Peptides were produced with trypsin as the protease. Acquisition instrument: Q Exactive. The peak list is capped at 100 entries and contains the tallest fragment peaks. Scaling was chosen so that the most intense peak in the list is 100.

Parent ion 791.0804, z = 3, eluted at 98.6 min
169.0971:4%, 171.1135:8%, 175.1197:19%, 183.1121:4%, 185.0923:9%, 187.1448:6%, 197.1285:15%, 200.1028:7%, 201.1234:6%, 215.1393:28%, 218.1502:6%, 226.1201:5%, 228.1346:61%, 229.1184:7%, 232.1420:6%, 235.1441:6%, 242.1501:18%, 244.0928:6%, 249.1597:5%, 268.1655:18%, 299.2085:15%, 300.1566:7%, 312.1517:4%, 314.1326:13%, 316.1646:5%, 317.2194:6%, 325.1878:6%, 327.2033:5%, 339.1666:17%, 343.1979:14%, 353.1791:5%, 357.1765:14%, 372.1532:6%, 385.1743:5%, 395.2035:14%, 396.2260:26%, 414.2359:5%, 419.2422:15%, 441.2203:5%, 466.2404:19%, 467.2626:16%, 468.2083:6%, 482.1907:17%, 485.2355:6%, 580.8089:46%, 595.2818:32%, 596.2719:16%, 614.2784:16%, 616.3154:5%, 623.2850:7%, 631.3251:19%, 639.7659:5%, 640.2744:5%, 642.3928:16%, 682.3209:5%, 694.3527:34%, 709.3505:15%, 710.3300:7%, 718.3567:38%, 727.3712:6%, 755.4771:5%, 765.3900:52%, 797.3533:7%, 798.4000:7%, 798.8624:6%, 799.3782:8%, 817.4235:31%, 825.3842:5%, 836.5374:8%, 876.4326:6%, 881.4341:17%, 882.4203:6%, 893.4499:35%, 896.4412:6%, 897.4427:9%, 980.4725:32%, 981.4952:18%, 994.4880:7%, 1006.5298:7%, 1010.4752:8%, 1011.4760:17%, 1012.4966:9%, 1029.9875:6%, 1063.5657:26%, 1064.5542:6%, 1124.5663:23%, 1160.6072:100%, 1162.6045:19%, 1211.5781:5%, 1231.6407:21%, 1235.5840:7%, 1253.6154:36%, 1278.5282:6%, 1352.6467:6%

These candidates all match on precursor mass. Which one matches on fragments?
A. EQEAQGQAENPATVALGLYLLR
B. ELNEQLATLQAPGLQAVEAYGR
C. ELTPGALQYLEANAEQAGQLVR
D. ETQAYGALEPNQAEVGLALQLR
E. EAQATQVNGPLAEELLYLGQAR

B
Count of matched b and y ions: 1 for A, 18 for B, 1 for C, 1 for D and 1 for E.

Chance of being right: 99%
Interpreted peaks:
y1+: 175.12
y2+: 232.14
y3+: 395.20
y4+: 466.24
y5+: 595.28
y6+: 694.35
y7+: 765.39
y8+: 893.45
y9+: 1006.53
y10+: 1063.57
y11+: 1160.61
y11++: 580.81
y12+: 1231.64
y12++: 616.32
b3+: 357.18
b5+: 614.28
b6+: 727.37
b7+: 798.40
y8-NH3+: 876.43
b3-H2O+: 339.17
b4-H2O+: 468.21
b5-H2O+: 596.27
b6-H2O+: 709.35
b6-NH3+: 710.33
b8-H2O+: 881.43
b8-NH3+: 882.42
a2+: 215.14
int AP: 169.10
int GL: 171.11
int QA: 200.10
int VE-CO: 201.12
int APG: 226.12
int LN: 228.13
int VE: 229.12
int QL: 242.15
int NE: 244.09
int PGL: 268.17
int AVE: 300.16
int TLQ-H2O: 325.19
int TLQ: 343.20
int NEQ: 372.15
int PGLQ: 396.23
int QLAT: 414.24
int PGLQA: 467.26
int LNEQ: 485.24